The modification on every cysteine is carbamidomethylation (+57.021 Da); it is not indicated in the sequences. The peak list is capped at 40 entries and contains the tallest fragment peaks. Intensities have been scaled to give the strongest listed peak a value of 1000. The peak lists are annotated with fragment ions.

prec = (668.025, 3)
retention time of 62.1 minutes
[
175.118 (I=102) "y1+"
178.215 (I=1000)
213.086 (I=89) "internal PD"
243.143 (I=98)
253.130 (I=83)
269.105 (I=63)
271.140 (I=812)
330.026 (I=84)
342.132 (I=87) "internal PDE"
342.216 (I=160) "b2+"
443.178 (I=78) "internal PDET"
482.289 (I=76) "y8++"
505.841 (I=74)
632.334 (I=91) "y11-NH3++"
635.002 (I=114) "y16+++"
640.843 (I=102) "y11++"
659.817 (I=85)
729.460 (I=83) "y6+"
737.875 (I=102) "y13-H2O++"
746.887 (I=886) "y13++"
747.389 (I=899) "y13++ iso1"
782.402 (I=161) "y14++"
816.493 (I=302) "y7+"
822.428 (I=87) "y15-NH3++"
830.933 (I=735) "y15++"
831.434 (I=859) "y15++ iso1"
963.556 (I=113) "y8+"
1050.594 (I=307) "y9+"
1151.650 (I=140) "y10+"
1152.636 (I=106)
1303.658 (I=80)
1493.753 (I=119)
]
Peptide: VK(+114.04)PAPDETSFSEALLKR - firm
Mods: a diglycine remnant of ubiquitin on K2
Molecular formula: C88H144N24O29
Cleavages seen: 11 of 16
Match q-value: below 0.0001
Neutral mass: 2001.053 Da

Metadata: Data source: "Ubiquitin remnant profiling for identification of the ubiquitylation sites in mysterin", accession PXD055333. The sample was sourced from Homo sapiens. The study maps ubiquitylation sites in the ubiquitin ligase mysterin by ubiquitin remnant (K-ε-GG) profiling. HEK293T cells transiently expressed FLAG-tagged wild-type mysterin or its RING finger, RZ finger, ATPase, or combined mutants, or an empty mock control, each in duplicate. Recorded for this sample: strain: HEK293T; material: cells; genotype: mysterin wild type overexpression; extract: K-ε-GG ubiquitin remnant peptide enrichment. Protein cleavage by trypsin. Instrument and fragmentation method: Orbitrap Fusion Lumos, HCD.